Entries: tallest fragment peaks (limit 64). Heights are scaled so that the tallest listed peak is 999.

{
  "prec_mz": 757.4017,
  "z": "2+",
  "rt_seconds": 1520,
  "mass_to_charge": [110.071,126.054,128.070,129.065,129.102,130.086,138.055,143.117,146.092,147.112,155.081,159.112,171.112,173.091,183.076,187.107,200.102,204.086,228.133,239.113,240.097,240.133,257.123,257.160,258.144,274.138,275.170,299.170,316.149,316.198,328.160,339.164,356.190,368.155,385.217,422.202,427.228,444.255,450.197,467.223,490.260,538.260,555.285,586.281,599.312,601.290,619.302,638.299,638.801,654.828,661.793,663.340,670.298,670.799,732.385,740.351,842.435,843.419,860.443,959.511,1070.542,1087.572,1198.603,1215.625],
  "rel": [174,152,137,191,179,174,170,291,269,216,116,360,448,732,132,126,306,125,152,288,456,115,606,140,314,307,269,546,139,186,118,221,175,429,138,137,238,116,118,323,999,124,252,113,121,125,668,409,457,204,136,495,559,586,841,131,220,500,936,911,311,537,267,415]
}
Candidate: [Acetyl]-ERVQHM[Oxidation]TKSAIR
Certainty: probable, 90%
Calculated mass: 1512.7831 Da
Bond coverage: 3 of 11
Organism: Sparus aurata
Stretches of unproven order: E1-R2, H5-R12
Peak assignments: imm(H) 110.071 | b2 328.160 | b3 427.228 | b4-NH3 538.260 | b4 555.285 | y8 959.511 | y9-NH3 1070.542 | y9 1087.572

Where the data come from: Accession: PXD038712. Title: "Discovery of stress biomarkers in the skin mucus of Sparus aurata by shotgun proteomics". The material is from Sparus aurata. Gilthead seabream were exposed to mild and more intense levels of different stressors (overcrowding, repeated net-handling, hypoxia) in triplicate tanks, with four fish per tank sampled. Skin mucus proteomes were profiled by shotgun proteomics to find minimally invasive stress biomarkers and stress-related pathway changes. Sample conditions: material: skin mucus; treatment: hypoxia. Proteins were proteolysed with trypsin. Spectra were acquired on Q Exactive.